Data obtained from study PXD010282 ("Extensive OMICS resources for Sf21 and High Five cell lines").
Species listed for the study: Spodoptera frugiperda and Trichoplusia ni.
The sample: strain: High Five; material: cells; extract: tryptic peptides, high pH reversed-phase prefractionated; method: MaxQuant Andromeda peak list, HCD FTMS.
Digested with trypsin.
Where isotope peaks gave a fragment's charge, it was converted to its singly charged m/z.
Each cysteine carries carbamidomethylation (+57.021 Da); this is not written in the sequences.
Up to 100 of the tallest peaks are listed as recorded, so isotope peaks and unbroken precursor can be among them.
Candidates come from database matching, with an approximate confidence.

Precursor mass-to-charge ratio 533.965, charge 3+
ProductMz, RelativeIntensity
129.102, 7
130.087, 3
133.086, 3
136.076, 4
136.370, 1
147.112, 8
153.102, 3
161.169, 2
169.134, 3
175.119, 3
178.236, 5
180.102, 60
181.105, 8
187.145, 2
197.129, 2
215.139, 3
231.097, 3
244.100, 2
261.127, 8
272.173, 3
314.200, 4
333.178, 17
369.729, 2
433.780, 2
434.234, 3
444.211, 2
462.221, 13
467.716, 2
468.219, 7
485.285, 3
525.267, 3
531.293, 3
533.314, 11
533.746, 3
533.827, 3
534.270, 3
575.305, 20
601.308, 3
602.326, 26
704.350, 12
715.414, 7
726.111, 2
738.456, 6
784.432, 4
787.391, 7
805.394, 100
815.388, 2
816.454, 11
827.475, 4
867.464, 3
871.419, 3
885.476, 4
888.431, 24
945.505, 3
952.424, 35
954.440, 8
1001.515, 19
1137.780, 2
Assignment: RKAEVAETLANLER
ID confidence: fairly high
Mods: none
Chemical formula: C67H118N22O23
Intensity explained: 13%
Bond coverage: 7 of 13
Precursor neutral mass: 1598.873 Da
Peak assignments:
602.326 y5+
816.454 y7+
715.414 y6+
784.432 b7+
885.476 b8+
945.505 y8+
175.119 y1+
434.234 b8-H2O++
867.464 b8-H2O+
531.293 y4+
485.285 b4+